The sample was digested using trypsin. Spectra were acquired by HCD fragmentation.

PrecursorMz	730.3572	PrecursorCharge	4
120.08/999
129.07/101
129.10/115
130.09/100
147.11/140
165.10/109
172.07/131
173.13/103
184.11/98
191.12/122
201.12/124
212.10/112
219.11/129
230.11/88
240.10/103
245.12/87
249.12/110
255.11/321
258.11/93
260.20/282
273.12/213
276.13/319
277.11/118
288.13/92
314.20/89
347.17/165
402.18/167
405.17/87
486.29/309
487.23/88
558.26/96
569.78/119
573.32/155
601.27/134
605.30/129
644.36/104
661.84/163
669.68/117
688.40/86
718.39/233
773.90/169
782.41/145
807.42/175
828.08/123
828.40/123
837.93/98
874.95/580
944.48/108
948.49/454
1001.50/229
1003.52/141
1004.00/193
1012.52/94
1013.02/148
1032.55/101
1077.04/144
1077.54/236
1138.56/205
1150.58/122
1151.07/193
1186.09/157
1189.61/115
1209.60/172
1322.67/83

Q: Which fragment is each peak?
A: {"147.11": "y1 +K", "260.20": "y2 +I", "486.29": "y4 +PE", "573.32": "y5 +S", "644.36": "y6 +A", "807.42": "y7 +Y", "944.48": "y8 +H", "1001.50": "y9 +G", "1138.56": "y10 +H", "569.78": "y10^2", "1209.60": "y11 +A", "605.30": "y11^2", "1322.67": "y12 +L", "661.84": "y12^2", "718.39": "y13^2 +L", "782.41": "y14^2 +Q", "874.95": "y16^2 +GQ", "948.49": "y17^2 +F", "1012.52": "y18^2 +Q", "1077.04": "y19^2 +E", "1150.58": "y20^2 +F", "1186.09": "y21^2 +A", "172.07": "b2 +[Carbamyl]-AG", "273.12": "b3 +T", "129.10": "y1-H2O", "130.09": "y1-NH3", "773.90": "y14-NH3^2", "837.93": "y15-NH3^2", "1004.00": "y18-NH3^2", "255.11": "b3-H2O", "402.18": "b4-H2O", "601.27": "b6-H2O", "245.12": "a3", "191.12": "internal AF-CO", "219.11": "internal AF", "230.11": "internal EQ-CO", "240.10": "internal EQ-H2O", "249.12": "internal TF", "258.11": "internal EQ", "276.13": "internal FQ", "347.17": "internal FQA", "120.08": "F immonium", "1013.02": "y18^2 isotope", "1077.54": "y19^2 isotope", "1151.07": "y20^2 isotope"}

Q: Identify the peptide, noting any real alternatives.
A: [Carbamyl]-AGTFQAFEQFGQQLLAHGHYASPEIK - high, 99%

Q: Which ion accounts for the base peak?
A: m/z 120.08 is F immonium: the immonium ion of phenylalanine.

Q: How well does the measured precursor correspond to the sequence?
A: The calculated m/z comes out at 730.3610, for an error of -5.2 ppm.